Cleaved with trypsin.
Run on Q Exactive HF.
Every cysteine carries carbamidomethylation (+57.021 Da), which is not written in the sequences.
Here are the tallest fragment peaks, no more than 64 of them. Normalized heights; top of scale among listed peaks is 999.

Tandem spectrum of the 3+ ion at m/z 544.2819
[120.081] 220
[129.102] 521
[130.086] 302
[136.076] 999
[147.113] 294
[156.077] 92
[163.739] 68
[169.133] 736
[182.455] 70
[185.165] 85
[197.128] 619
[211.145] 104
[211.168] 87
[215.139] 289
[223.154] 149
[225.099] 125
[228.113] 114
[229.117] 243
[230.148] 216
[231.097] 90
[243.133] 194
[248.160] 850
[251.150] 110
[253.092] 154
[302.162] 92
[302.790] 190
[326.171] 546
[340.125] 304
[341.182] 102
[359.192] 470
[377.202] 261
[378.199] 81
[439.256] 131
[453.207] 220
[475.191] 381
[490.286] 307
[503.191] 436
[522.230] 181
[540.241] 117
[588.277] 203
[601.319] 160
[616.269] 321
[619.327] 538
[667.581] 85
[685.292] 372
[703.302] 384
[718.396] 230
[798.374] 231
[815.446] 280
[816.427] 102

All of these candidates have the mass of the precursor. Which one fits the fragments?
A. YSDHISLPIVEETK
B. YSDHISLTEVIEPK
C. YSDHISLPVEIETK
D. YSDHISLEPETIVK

Option C: YSDHISLPVEIETK. Matched b and y ions stand at 8 for A, 5 for B, 10 for C and 5 for D.

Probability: 99%
Fragment annotation: imm. Y = 136.08 | y2 = 248.16 | internal-PV-CO = 169.13 | internal-PV = 197.13 | internal-PVE = 326.17 | y5 = 619.33 | y1-H2O = 129.10 | y3-H2O = 359.19 | b4 = 503.19 | b6 = 703.30 | a4 = 475.19 | b6-H2O = 685.29 | b5 = 616.27 | y4 = 490.29 | internal-SDH = 340.13 | y1-NH3 = 130.09 | y1 = 147.11 | internal-EI-CO = 215.14 | y7 = 815.45 | y3 = 377.20 | internal-VE = 229.12 | b7-H2O = 798.37 | y6 = 718.40 | internal-SDHI = 453.21 | y2-H2O = 230.15 | a5 = 588.28 | internal-EI = 243.13 | y5-H2O = 601.32 | internal-DH = 253.09 | internal-HI-CO = 223.15 | internal-LPVE = 439.26 | internal-DH-CO = 225.10 | internal-HI = 251.15 | internal-LP = 211.15 | internal-ET = 231.10